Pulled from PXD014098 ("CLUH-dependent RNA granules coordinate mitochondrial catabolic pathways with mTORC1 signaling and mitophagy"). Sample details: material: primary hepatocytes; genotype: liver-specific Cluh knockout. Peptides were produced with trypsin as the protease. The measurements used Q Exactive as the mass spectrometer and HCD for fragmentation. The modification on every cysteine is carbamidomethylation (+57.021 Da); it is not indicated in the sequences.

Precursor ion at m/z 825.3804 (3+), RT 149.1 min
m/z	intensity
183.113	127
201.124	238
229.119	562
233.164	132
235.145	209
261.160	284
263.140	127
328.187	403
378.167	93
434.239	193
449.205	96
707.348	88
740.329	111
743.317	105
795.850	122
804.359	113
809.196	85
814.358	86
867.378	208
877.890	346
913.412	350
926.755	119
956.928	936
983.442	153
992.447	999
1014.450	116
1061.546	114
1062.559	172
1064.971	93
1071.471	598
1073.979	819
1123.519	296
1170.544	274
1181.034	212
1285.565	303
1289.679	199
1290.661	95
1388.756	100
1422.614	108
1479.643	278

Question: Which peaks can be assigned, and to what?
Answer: y(18)++ (992.447), y(17)++ (956.928), y(19)++ (1073.979), y(9) (1071.471), b(2) (229.119), b(3) (328.187), y(16)++ (913.412), y(15)++ (877.890), y(11) (1285.565), y(20)++ (1123.519), y(13) (1479.643), y(10) (1170.544), a(2) (201.124), y(21)++ (1181.034), int. VY-CO (235.145), y(7) (867.378), y(4) (434.239), y(18)-H2O++ (983.442), int. VY (263.140), y(8) (1014.450), y(14)++ (804.359), y(13)++ (740.329), y(12) (1422.614), int. DVYA (449.205), int. DVY (378.167), y(19)-H2O++ (1064.971), y(6) (707.348)

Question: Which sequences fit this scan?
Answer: LDVYASAFQGHDVGFCCLGTTR, probability 99%

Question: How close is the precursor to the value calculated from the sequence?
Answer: The m/z calculates to 825.3791, so the error is +1.6 ppm.

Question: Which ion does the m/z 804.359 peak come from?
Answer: What appears at m/z 804.359 is y(14)++, namely the last 14 residues (QGHDVGFCCLGTTR), charge 2+.

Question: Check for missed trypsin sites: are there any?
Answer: It has none.

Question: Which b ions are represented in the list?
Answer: b2 and b3.